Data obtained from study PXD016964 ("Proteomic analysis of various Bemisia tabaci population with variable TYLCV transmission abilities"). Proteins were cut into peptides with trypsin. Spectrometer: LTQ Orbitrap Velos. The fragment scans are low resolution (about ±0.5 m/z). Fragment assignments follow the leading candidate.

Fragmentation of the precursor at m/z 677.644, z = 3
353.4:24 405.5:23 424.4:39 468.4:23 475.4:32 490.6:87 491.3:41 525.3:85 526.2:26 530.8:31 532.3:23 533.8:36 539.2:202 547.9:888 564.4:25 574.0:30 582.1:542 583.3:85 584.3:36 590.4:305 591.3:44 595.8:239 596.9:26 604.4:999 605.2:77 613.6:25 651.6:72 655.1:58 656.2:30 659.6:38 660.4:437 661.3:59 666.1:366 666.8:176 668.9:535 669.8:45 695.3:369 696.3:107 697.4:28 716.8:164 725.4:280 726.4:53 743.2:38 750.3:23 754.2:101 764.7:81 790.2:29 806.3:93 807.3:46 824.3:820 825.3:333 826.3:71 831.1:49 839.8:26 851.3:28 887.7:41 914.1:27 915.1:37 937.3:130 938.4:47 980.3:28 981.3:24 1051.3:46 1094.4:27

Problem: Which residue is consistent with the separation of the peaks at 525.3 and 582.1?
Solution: A gap of 56.8 fits glycine (G), residue mass 57.0.

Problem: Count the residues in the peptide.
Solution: Number of residues: 19.

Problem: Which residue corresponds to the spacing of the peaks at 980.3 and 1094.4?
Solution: That is a gap of 114.1, so it matches asparagine (N) (residue mass 114.0).

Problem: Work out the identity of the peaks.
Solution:
mz,ion
525.3,y5
582.1,y6
824.3,y8
1051.3,y10
750.3,y14++
532.3,b5
980.3,b9
490.6,b9++
1094.4,b10
547.9,b10++
604.4,b11++
725.4,b13++
754.2,b14++
806.3,y8-H2O
539.2,b10-NH3++ or b10-H2O++
668.9,y13++ or b12++
695.3,y7 or b6
937.3,y9 or y17++
825.3,y8 13C

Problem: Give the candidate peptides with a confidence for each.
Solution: TGVHHYNGNNIELGTAC[Methylthio]GK [secure, 99%]